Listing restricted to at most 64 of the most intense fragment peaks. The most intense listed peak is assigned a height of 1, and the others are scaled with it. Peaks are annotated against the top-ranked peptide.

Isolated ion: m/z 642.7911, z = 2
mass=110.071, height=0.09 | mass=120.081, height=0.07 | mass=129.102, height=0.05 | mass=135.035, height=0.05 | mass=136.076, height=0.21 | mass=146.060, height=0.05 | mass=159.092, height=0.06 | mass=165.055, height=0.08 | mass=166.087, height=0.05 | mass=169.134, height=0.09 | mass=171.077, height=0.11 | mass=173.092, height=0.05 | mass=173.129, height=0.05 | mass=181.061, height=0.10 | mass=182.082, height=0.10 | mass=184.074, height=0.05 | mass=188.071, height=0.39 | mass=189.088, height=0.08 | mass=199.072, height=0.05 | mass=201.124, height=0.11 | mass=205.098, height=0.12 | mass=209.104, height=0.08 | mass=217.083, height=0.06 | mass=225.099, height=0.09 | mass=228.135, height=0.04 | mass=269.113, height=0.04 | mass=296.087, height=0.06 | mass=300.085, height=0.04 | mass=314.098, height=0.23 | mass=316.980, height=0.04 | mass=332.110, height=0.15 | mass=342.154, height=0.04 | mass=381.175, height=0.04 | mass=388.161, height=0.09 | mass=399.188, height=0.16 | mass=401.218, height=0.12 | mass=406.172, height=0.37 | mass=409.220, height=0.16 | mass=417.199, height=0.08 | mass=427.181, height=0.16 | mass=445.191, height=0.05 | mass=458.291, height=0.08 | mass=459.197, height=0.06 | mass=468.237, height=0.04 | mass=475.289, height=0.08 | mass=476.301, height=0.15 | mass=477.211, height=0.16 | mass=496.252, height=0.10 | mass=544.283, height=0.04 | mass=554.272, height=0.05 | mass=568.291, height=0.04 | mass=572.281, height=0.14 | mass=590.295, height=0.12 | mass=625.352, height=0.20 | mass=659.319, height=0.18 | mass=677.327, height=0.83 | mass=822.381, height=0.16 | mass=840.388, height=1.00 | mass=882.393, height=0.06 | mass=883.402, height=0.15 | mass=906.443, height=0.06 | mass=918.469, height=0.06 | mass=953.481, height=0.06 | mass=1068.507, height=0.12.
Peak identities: 840.388 y7, 677.327 y6, 406.172 y3, 314.098 b3-H2O, 136.076 immonium Y, 659.319 y6-H2O, 477.211 y4, 822.381 y7-H2O, 427.181 b4-H2O, 409.220 SLAH internal, 332.110 b3, 572.281 y5-H2O, 590.295 y5, 1068.507 y9, 201.124 SL internal, 182.082 y1, 388.161 y3-H2O, 110.071 immonium H, 225.099 HS internal, 189.088 a2, 417.199 a4, 209.104 AH internal, 953.481 y8, 217.083 b2, 459.197 y4-H2O, 173.129 SL-CO internal, 445.191 b4, 199.072 b2-H2O, 269.113 y2, 468.237 y8-H2O++
Matches:
- ESDLYSLAHSY, probability 0.99
Elemental formula: C57H81N13O21 | Calculated mass: 1283.5670 Da | Matched intensity: 64% | Bond coverage: 9 of 10 | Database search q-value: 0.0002 | From protein: Nuclear protein 1 (NUPR1, O60356) | Species: Homo sapiens | Order taken from the database: E1-S2

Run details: The sample is from Homo sapiens. Recorded for this sample: material: primary tumor tissue (colon); clinical group: colorectal signet ring cell carcinoma; extract: HLA class I peptides (W6/32 immunoprecipitation). The peptides were not produced by a protease digestion step. Instrument used: Orbitrap Ascend.